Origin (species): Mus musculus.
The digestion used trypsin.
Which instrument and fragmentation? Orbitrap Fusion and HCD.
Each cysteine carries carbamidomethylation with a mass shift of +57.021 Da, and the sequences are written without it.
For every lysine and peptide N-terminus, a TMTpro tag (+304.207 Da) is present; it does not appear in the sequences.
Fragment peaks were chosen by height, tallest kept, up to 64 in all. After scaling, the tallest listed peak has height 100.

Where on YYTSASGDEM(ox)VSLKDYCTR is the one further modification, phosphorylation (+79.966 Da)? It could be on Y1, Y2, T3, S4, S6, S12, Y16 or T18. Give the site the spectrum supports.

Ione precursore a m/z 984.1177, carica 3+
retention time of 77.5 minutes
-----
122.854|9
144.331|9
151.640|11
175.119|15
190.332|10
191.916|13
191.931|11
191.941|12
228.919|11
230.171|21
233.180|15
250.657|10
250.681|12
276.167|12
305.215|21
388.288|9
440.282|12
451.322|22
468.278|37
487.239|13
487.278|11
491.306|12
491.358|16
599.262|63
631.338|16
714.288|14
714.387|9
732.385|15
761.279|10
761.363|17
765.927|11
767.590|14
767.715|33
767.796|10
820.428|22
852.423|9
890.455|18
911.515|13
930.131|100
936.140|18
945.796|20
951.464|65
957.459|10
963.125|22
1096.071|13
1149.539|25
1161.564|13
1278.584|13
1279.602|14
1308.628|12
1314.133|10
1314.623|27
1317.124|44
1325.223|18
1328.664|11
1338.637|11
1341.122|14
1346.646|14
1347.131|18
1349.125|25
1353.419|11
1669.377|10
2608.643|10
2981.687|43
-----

Localized to S12: YYTSASGDEM(ox)VS(ph)LKDYCTR. For y4 at 599.262 and y5 at 714.288, S12 gives a match and placement on Y16 gives none. What is seen for b8 at 1149.539 and b9 at 1278.584 fits S12 and does not fit S6. There is a fit between y2 at 276.167, y4 at 599.262 and y5 at 714.288 and S12, and none between y2 at 276.167, y4 at 599.262 and y5 at 714.288 and T18.

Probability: 99%
Matched peaks: [(175.119, "y1"), (276.167, "y2"), (305.215, "cleaved tag"), (440.282, "a1"), (468.278, "b1"), (599.262, "y4"), (631.338, "b2"), (714.288, "y5"), (714.387, "b3-H2O"), (732.385, "b3"), (852.423, "y11-H3PO4^2"), (890.455, "b5"), (951.464, "precursor-H3PO4^3"), (1149.539, "b8"), (1278.584, "b9")]